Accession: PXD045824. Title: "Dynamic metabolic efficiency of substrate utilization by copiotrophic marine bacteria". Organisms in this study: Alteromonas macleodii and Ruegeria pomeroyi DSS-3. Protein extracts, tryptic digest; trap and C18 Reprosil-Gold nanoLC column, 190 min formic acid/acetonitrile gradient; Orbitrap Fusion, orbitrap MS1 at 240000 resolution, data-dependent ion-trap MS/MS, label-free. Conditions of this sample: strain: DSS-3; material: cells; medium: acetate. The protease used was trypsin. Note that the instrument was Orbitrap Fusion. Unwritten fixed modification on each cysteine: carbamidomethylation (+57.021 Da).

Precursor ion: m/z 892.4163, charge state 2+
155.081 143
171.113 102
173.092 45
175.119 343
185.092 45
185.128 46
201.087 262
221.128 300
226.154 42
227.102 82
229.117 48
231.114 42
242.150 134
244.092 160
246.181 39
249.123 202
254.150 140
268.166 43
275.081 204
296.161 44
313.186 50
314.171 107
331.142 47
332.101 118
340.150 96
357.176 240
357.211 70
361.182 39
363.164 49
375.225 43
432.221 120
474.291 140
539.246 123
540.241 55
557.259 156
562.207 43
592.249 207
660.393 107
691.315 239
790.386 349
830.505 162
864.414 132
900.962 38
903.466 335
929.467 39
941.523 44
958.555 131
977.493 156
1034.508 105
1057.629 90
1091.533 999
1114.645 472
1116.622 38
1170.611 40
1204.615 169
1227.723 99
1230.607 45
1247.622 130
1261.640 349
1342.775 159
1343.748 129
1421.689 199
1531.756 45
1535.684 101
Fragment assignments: 175.119 y1 +R; 361.182 y3 +AD; 432.221 y4 +A; 592.249 y5 +C; 691.315 y6 +V; 790.386 y7 +V; 903.466 y8 +I; 1034.508 y9 +M; 1091.533 y10 +G; 1204.615 y11 +I; 1261.640 y12 +G; 249.123 b2 +TF; 363.164 b3 +N; 231.114 b2-18; 562.207 b5-18; 221.128 a2; 171.113 internal GI; 275.081 internal NC; 331.142 internal CGI; 332.101 internal NCG
Sequence: TFNCGIGMIVVCAADR
Conf.: 0.99
Not ruled out: none in contention
Modifications: only the fixed ones | Molecular formula: C74H122N22O23S3 | Theoretical neutral mass: 1782.8215 Da | Explained intensity: 48% | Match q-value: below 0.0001
Looks chimeric with: EALQDIGVQGLSVVEVK, charge 2, m/z 892.49; its peaks: 201.087 b2; 246.181 y2; 314.171 b3; 375.225 y3; 474.291 y4; 557.259 b5; 660.393 y6; 958.555 y9; 1057.629 y10; 1114.645 y11; 1227.723 y12